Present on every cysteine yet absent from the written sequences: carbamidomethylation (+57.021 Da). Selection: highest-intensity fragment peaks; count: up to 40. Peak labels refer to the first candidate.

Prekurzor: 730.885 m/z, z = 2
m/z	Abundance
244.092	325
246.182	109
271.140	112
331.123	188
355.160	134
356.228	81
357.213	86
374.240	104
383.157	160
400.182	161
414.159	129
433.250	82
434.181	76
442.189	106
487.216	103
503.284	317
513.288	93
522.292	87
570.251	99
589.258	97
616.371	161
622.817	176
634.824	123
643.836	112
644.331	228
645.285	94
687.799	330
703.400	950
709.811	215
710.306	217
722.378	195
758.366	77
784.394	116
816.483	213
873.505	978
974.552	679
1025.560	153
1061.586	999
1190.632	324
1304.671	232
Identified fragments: y2 = 246.182; y3 = 374.240; y4 = 503.284; y5 = 616.371; y6 = 703.400; y7 = 816.483; y8 = 873.505; y9 = 974.552; y10 = 1061.586; y11 = 1190.632; y12 = 1304.671; b3 = 271.140; b4 = 400.182; b5 = 487.216; b7 = 645.285; b8 = 758.366; y3-H2O = 356.228; y3-NH3 = 357.213; y10-H2O 2+ = 522.292; y12-H2O 2+ = 643.836; y12-NH3 2+ = 644.331; b4-NH3 = 383.157; b6-H2O = 570.251; parent-NH3 2+ = 722.378; internal NE = 244.092; internal NES = 331.123
Possible identities:
1) GVNESTGLSLEQVK (confidence 99%)
Molecular formula: C61H105N17O24; Calculated mass: 1459.7518 Da; Intensity explained: 78%; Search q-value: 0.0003; Protein match: Sarcoplasmic/endoplasmic reticulum calcium ATPase 2 (ATP2A2, P16615); Protein positions: 17-30; Observed mass: 1459.755 Da; Order not fixed by the main ion series: G1-V2, V13-K14

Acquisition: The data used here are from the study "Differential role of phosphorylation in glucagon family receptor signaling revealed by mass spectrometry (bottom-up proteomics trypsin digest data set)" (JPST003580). Species of origin: Homo sapiens. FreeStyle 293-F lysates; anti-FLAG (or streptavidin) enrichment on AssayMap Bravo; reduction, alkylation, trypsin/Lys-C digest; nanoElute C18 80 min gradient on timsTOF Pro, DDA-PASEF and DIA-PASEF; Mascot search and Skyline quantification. Sample conditions: strain: FreeStyle 293-F; material: cells; treatment: vehicle (DMSO); time: 10 min. Digestion was done with trypsin.